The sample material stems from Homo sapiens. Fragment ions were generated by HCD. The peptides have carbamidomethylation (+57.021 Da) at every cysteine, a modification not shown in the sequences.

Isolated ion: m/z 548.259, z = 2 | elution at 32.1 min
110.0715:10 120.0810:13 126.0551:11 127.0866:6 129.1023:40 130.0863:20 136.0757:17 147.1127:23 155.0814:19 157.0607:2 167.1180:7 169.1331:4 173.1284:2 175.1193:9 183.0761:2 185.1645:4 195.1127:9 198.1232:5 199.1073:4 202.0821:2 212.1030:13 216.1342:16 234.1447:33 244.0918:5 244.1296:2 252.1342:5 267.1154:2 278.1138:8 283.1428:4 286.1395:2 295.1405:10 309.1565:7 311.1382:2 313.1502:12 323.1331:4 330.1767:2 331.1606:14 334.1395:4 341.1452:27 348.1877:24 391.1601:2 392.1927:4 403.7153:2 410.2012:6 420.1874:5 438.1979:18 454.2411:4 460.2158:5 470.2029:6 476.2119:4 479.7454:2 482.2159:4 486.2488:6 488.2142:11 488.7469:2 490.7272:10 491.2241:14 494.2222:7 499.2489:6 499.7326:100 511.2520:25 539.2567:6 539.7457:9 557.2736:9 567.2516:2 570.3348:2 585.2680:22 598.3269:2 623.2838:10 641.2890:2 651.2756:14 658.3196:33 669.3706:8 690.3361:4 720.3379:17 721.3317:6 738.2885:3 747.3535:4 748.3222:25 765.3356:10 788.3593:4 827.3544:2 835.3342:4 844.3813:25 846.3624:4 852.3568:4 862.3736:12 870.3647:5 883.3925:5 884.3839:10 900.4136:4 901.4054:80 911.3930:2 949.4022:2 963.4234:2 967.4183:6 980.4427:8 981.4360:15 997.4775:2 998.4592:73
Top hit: PPGGQ(+0.98)FYNSK
Confidence in the match: very high, 99%
Mods: deamidation on Q5 | Molecular formula: C50H70N12O16 | Theoretical neutral mass: 1094.5033 Da | Share of listed intensity explained: 77% | Cleavages seen: 9 of 9 | Source protein: CD2 antigen cytoplasmic tail-binding protein 2 (CD2BP2, O95400) | Protein's organism: Homo sapiens
Ion assignments: 120.0810 is imm F | 127.0866 is internal-PG-CO | 129.1023 is y1-H2O | 130.0863 is y1-NH3 | 136.0757 is imm Y | 147.1127 is y1 | 155.0814 is internal-PG | 167.1180 is a2 | 195.1127 is b2 | 202.0821 is internal-NS | 212.1030 is internal-PGG | 216.1342 is y2-H2O | 234.1447 is y2 | 244.0918 is internal-GGQ(+0.98) | 252.1342 is b3 | 278.1138 is internal-YN | 283.1428 is internal-FY-CO | 309.1565 is b4 | 311.1382 is internal-FY | 330.1767 is y3-H2O | 331.1606 is y3-NH3 | 334.1395 is internal-GQ(+0.98)F | 341.1452 is internal-PGGQ(+0.98) | 348.1877 is y3 | 391.1601 is internal-GGQ(+0.98)F | 410.2012 is a5 | 420.1874 is b5-H2O | 438.1979 is b5 | 488.2142 is internal-PGGQ(+0.98)F | 490.7272 is y9-H2O²⁺ | 491.2241 is y9-NH3²⁺ | 494.2222 is y4-NH3 | 499.7326 is y9²⁺ | 511.2520 is y4 | 539.2567 is precursor-H2O²⁺ | 539.7457 is precursor-NH3²⁺ | 557.2736 is a6 | 567.2516 is b6-H2O | 585.2680 is b6 | 641.2890 is y5-NH3 | 651.2756 is internal-PGGQ(+0.98)FY | 658.3196 is y5 | 827.3544 is y7-NH3 | 844.3813 is y7 | 862.3736 is b8 | 883.3925 is y8-H2O | 884.3839 is y8-NH3 | 901.4054 is y8 | 949.4022 is b9 | 980.4427 is y9-H2O | 981.4360 is y9-NH3 | 998.4592 is y9